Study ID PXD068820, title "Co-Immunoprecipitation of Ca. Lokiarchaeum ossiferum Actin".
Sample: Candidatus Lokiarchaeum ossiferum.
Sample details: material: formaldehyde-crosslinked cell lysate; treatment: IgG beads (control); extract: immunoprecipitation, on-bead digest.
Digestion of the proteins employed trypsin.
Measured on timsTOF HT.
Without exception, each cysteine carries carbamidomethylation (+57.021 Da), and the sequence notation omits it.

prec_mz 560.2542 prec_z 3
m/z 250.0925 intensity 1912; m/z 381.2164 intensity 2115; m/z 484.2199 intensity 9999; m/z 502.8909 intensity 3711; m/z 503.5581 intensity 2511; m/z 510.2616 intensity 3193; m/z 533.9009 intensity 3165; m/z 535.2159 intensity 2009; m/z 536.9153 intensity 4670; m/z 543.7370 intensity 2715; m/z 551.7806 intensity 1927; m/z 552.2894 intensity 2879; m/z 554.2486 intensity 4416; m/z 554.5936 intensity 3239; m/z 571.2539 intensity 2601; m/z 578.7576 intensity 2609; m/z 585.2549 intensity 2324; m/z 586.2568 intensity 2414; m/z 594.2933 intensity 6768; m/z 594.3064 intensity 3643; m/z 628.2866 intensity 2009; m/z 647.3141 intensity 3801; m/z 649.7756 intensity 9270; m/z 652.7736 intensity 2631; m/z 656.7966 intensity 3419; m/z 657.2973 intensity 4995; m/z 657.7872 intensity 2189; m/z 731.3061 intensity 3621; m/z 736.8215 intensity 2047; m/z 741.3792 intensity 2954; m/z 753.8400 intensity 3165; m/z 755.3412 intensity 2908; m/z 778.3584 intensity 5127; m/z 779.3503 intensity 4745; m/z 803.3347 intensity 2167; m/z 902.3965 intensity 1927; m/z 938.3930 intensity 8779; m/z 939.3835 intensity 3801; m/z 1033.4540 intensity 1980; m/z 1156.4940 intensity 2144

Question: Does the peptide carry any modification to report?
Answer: None.

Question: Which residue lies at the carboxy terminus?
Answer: Lysine [K].

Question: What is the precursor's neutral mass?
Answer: 1677.741 Da [(m/z − 1.00728) × 3].

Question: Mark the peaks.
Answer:
381.2164 → y3+
502.8909 → y13+++
510.2616 → y4+
554.2486 → precursor-H2O+++
578.7576 → y9++
585.2549 → b11++
594.2933 → b7+
628.2866 → y10++
647.3141 → y5+
649.7756 → b12++
656.7966 → y11++
657.2973 → y11++ iso1
731.3061 → b13++
741.3792 → b8+
753.8400 → y13++
778.3584 → y6+
938.3930 → y7+
1156.4940 → y9+

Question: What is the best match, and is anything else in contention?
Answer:
- ATGHGVAFCMHEYAK - 0.99